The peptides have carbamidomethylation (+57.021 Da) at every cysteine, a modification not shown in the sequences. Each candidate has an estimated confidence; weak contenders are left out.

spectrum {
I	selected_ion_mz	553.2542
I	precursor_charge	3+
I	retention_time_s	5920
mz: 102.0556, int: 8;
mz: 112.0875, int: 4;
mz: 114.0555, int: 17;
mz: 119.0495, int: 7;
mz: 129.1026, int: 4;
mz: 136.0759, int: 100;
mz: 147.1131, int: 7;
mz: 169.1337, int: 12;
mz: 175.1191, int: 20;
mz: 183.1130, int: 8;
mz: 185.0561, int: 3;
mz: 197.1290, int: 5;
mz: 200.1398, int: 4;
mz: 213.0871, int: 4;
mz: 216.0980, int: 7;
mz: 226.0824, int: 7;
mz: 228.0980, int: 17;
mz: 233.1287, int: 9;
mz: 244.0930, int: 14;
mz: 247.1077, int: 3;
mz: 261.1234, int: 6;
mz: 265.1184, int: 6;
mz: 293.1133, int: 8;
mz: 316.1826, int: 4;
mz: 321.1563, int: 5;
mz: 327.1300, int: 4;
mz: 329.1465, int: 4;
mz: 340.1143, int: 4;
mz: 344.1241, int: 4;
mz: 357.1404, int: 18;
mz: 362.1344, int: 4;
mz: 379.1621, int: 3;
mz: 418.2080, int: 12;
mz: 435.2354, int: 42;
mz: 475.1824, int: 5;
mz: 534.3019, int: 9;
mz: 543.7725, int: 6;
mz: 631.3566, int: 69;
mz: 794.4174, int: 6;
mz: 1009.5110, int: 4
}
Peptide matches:
1. [+42.0106]-ANEYETNYPVPYR | 0.99
Intensity explained: 87%
Bonds covered: 9 of 12
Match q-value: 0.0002
From protein: Galectin (Bma-lec-2, A0A0H5S1P8)
Protein positions: 2-14
Observed mass: 1656.741 Da
Residues the ladder does not order: Y4-E5, T6-N7, P11-Y12
Interpreted peaks: {"imm. E": 102.06, "imm. R-NH3": 112.09, "b1": 114.06, "imm. Y": 136.08, "internal PV-CO": 169.13, "y1": 175.12, "internal PV": 197.13, "internal TN": 216.10, "internal NE-H2O": 226.08, "b2": 228.10, "internal YP-CO": 233.13, "internal NE": 244.09, "internal YP": 261.12, "internal EY-CO": 265.12, "internal EY": 293.11, "y5(2+)": 316.18, "y2-NH3": 321.16, "a3": 329.15, "b3-NH3": 340.11, "b3": 357.14, "internal TNY": 379.16, "y3-NH3": 418.21, "y3": 435.24, "y4": 534.30, "y5": 631.36, "y6": 794.42, "y8": 1009.51}

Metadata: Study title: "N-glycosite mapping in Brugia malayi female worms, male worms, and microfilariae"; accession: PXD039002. The sample under study is from Brugia malayi. Experimental condition: material: whole worms; time: adult male; treatment: PNGase F deglycosylation in 18O water; extract: total tryptic peptides (no enrichment). Enzyme used for proteolysis: trypsin. Instrument for these spectra: Q Exactive.